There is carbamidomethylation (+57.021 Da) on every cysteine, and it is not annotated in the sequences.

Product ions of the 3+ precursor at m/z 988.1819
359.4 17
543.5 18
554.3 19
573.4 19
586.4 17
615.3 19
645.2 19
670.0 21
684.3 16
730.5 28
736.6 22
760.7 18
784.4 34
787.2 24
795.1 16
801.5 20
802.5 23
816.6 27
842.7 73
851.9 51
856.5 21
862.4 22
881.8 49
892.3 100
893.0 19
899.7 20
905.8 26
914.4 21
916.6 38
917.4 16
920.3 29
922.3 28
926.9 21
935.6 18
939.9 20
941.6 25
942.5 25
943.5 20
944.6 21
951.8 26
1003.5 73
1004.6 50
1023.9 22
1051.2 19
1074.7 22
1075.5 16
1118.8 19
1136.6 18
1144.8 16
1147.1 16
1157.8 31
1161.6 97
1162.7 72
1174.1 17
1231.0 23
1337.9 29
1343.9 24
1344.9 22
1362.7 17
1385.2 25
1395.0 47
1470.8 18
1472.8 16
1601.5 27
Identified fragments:
  359.4 y3+
  730.5 y6+
  801.5 y7+
  916.6 y8+
  1003.5 y9+
  1074.7 y10+
  1161.6 y11+
  1051.2 y19++
  1157.8 y21++
  1343.9 b11+
  851.9 b14++
  944.6 b16++
  1023.9 b18++
  1174.1 b21++
  1337.9 b24++
  784.4 y7-NH3+
  736.6 y14-H2O++
  842.7 b14-H2O++
  892.3 b15-H2O++
  935.6 b16-H2O++
  1472.8 b12+ or y14-NH3+
  1004.6 y9+ M+1
  1075.5 y10+ M+1
  1162.7 y11+ M+1
  1344.9 b11+ M+1
Ranking:
  LWAYLTIQQLLEQTVSASDADQQALR at M+1 [90%]
Modifications: none
Calculated mass: 2960.5244 Da
Share of listed intensity explained: 52%
Organism: Homo sapiens

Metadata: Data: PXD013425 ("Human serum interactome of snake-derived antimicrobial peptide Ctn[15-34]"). Origin (species): Homo sapiens. The proteins had been digested by trypsin. MS instrument: LTQ Orbitrap Velos | fragmentation: CID. Fragment masses are of low resolution, good to about 0.5 m/z.